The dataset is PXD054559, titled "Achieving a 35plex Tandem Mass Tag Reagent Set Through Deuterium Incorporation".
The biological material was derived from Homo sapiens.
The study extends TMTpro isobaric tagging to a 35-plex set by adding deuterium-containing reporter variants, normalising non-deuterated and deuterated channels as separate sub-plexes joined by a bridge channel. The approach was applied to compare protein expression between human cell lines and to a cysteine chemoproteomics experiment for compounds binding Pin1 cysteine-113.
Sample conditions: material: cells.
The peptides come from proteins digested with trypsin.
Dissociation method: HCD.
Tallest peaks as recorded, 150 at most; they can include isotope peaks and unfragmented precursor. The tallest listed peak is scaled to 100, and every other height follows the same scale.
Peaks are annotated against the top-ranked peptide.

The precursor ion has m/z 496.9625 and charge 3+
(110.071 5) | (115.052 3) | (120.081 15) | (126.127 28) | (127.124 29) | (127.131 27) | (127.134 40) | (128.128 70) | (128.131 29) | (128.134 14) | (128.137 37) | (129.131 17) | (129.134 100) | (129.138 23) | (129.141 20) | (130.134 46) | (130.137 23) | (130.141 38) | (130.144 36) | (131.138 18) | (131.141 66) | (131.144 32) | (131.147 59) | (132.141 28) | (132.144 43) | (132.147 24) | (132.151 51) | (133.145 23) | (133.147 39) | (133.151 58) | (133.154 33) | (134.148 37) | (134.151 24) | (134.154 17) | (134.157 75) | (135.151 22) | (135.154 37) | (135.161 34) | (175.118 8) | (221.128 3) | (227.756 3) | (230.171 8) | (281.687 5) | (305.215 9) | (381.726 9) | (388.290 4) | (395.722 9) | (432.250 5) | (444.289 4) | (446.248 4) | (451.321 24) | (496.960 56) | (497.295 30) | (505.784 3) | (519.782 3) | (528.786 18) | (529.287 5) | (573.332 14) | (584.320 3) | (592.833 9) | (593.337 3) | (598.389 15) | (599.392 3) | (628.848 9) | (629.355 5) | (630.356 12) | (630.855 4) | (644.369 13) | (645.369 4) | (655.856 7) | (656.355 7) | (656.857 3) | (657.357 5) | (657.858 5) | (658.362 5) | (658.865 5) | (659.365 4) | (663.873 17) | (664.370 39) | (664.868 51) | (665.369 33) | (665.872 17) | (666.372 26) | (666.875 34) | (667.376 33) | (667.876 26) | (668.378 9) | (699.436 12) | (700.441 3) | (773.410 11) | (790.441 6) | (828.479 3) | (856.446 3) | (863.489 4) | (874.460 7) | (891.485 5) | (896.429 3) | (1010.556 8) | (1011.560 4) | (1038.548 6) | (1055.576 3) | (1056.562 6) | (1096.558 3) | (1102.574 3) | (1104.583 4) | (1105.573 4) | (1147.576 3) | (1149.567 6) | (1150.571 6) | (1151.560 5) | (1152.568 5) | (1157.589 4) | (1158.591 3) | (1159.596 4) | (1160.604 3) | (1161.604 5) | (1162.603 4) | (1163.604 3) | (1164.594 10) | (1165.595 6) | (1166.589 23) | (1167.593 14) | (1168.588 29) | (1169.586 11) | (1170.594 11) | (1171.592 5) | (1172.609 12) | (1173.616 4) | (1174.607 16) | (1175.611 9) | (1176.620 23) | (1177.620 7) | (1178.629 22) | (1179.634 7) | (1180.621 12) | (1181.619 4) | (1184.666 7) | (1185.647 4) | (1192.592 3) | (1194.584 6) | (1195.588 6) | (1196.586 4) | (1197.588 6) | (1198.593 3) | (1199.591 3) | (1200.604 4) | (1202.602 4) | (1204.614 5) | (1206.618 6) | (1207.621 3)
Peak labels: y1 = 451.321; y2 = 598.389; y3 = 699.436; y4 = 828.479; b4 = 790.441; b4(2+) = 395.722; b5 = 891.485; b5(2+) = 446.248; b6 = 1038.548; b6(2+) = 519.782; y6-H2O = 1010.556; y6-H2O(2+) = 505.784; b2-NH3 = 573.332; b3-NH3 = 644.369; b4-NH3 = 773.410; b5-NH3 = 874.460; a5 = 863.489; precursor(3+) = 496.960; F immonium = 120.081; whole tag = 305.215; reporter = 126.127; reporter = 127.124; reporter = 127.131; reporter = 127.134; reporter = 128.128; reporter = 128.131; reporter = 128.134; reporter = 128.137; reporter = 129.131; reporter = 129.134; reporter = 129.138; reporter = 129.141; reporter = 130.134; reporter = 130.137; reporter = 130.141; reporter = 130.144; reporter = 131.138; reporter = 131.141; reporter = 131.144; reporter = 131.147; reporter = 132.141; reporter = 132.144; reporter = 132.147; reporter = 132.151; reporter = 133.145; reporter = 133.147; reporter = 133.151; reporter = 133.154; reporter = 134.148; reporter = 134.151; reporter = 134.154; reporter = 134.157; reporter = 135.151; reporter = 135.154; reporter = 135.161; precursor(3+) 13C = 497.295; y2 13C = 599.392; b3-NH3 13C = 645.369; y3 13C = 700.441; y6-H2O 13C = 1011.560
Plausible peptides: {"[TMTpro]-REAETFK[TMTpro]": 0.99}
Modifications: a TMTpro tag on the N-terminus and a TMTpro tag on K7
Formula: C54[13C]14H111N13[15N]4O19
Theoretical neutral mass: 1487.8593 Da
Precursor error: +4.3 ppm
Explained intensity: 66%
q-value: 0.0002
Protein: DnaJ homolog subfamily C member 7 (DNAJC7, Q99615)
Position in protein: 26-32
Organism: Homo sapiens
Measured neutral mass: 1487.866 Da
Order not fixed by the main ion series: R1-A3